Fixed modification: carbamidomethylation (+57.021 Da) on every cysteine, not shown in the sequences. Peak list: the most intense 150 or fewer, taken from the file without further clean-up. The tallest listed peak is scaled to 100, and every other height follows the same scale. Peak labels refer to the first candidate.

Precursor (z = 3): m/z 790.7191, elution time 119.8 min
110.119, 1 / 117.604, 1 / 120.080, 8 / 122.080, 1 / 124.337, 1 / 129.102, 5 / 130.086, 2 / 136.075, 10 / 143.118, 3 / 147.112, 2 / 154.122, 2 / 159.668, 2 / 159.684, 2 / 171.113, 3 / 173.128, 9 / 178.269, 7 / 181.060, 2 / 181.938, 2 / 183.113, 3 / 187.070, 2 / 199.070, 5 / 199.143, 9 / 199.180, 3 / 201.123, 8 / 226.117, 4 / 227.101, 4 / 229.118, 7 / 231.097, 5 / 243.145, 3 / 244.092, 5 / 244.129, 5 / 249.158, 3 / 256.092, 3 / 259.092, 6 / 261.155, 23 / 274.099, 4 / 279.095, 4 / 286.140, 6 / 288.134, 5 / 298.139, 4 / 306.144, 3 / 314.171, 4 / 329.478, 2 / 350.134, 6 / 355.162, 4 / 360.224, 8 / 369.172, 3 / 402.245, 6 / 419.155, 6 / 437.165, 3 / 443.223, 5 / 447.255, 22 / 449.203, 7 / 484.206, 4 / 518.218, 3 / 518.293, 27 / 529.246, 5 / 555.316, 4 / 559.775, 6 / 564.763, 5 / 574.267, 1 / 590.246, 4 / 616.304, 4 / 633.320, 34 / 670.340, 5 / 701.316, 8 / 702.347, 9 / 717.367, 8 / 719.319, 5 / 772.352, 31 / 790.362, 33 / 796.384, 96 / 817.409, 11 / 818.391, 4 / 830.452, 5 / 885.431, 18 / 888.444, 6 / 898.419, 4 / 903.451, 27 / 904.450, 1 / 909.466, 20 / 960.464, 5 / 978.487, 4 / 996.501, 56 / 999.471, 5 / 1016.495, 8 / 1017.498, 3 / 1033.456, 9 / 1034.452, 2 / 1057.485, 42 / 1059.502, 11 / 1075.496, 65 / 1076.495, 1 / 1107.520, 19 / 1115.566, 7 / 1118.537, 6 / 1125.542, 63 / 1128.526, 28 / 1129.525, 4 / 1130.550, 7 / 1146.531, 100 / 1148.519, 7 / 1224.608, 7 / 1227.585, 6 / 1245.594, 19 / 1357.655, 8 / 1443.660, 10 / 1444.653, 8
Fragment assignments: -
Interpretation: no confident match

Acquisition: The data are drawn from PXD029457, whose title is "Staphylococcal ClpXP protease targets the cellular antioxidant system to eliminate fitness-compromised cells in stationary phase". The sample analysed here came from Staphylococcus aureus. The sample was digested using trypsin. Which instrument? Orbitrap Fusion Lumos.